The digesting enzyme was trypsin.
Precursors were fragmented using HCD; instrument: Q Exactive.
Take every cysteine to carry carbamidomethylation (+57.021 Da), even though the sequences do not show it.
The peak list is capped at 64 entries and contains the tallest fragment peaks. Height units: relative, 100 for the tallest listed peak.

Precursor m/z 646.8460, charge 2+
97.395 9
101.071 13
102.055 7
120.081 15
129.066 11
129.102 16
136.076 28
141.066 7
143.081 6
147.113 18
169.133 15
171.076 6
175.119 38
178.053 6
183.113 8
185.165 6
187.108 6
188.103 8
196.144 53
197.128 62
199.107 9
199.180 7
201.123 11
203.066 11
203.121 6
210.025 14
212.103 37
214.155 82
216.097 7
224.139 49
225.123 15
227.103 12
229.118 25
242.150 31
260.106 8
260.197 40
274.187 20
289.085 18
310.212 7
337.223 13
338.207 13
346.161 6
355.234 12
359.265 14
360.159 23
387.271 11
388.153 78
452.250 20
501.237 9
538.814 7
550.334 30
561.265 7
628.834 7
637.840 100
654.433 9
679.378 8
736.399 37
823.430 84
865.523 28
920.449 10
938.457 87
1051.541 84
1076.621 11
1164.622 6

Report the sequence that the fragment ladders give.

Precursor: m/z 646.8460; charge: 2+; neutral mass: 1291.677 Da.

y ladder as read from the C-terminus, with water plus a proton (19.018) as the base:
y1 175.119: +156.101 = R
y2 274.187: +99.068 = V
y3 387.271: +113.084 = L/I
y4 550.334: +163.063 = Y
y5 679.378: +129.044 = E
y6 736.399: +57.021 = G
y7 823.430: +87.031 = S
y8 938.457: +115.027 = D
y9 1051.541: +113.084 = L/I
y10 1164.622: +113.081 = L/I
Gap from the last y ion to MH+: 128.06 = Q

Here is the b series, read from the N-terminus and starting from a proton (1.007):
b2 242.150: +241.143 = possibly L/I + Q (order not shown)
b3 355.234: +113.084 = L/I

The match is the peptide QLLDSGEYIVR. Its calculated mass is 1291.677 Da. The mass differences alone cannot distinguish L from I.

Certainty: 99%
Fragment ions: 101.07 a1, 102.06 immonium E, 136.08 immonium Y, 175.12 y1, 201.12 LD-CO internal, 203.07 DS internal, 214.16 a2, 224.14 b2-H2O, 225.12 b2-NH3, 229.12 LD internal, 242.15 b2, 274.19 y2, 337.22 b3-H2O, 338.21 b3-NH3, 355.23 b3, 387.27 y3, 452.25 b4-H2O, 550.33 y4, 637.84 parent-H2O(2+), 679.38 y5, 736.40 y6, 823.43 y7, 920.45 y8-H2O, 938.46 y8, 1051.54 y9, 1164.62 y10